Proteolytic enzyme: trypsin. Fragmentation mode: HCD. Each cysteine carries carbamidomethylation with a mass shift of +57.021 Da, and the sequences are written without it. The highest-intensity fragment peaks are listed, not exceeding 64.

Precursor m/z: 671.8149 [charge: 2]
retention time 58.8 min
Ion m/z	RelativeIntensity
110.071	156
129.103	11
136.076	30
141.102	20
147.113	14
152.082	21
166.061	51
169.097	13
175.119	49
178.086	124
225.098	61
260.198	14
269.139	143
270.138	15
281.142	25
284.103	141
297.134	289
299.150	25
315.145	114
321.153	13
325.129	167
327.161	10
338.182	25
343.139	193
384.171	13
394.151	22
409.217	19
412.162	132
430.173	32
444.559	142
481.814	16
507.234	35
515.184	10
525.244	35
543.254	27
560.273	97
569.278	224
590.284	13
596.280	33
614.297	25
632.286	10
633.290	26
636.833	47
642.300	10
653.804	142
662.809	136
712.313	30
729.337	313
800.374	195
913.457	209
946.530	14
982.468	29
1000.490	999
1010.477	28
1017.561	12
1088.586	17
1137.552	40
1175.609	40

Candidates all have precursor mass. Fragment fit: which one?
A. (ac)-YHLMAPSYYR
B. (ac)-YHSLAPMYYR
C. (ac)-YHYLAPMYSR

B, sequence (ac)-YHSLAPMYYR. Matches (b and y ions) = 6 for A, 13 for B and 6 for C.

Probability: 0.99
Assignments: 175.119 (y(1)) | 338.182 (y(2)) | 632.286 (y(4)) | 729.337 (y(5)) | 800.374 (y(6)) | 913.457 (y(7)) | 1000.490 (y(8)) | 1137.552 (y(9)) | 569.278 (y(9)++) | 343.139 (b(2)) | 430.173 (b(3)) | 543.254 (b(4)) | 614.297 (b(5)) | 321.153 (y(2)-NH3) | 712.313 (y(5)-NH3) | 560.273 (y(9)-H2O++) | 325.129 (b(2)-H2O) | 412.162 (b(3)-H2O) | 525.244 (b(4)-H2O) | 596.280 (b(5)-H2O) | 178.086 (a(1)) | 315.145 (a(2)) | 662.809 (precursor-H2O++) | 141.102 (internal AP-CO) | 169.097 (internal AP) | 225.098 (internal HS) | 409.217 (internal HSLA) | 110.071 (imm H) | 136.076 (imm Y)